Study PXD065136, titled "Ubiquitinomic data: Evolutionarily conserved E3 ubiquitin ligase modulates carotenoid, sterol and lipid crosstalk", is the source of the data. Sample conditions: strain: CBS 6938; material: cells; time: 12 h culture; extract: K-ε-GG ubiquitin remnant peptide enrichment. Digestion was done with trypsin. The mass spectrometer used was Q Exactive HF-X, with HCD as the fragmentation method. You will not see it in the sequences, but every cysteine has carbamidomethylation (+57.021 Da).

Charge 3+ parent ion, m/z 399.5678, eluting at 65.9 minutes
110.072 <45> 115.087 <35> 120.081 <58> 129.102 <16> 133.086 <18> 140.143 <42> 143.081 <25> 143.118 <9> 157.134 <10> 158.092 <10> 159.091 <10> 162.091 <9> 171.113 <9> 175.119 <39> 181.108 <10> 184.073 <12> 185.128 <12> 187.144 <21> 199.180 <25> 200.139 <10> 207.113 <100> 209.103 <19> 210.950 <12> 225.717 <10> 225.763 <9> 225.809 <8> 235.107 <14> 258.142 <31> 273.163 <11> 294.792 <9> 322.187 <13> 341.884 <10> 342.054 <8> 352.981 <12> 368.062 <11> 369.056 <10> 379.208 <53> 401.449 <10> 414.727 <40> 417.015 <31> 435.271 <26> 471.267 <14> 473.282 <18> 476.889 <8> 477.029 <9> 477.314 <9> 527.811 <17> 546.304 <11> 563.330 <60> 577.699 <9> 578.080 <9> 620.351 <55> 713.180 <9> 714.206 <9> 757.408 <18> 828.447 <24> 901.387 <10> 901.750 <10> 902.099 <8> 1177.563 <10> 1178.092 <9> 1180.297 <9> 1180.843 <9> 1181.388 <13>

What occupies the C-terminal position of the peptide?
R = arginine.

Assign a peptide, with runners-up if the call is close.
AALIAHFNALR (99%)

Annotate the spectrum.
y10++	563.33
Imm-F	120.08
y5+	620.35
y6++	379.21
Imm-H	110.07
y7++	414.73
y1+	175.12
a2+	115.09
int LIAH	435.27
b2+	143.08
y7+	828.45
int AH	209.10
y4+	473.28
y6+	757.41
y9++	527.81
y8++	471.27
int IAH	322.19
int AL	185.13
int AH-CO	181.11
int AL-CO	157.13
y1-NH3+	158.09

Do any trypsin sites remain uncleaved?
None were missed.

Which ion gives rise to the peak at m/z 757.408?
At m/z 757.408 the ion is y6+, which denotes the last 6 residues (HFNALR), charge 1+.

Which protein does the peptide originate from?
Thioredoxin-like fold (A0A0F7SKD1), residues 182 to 192.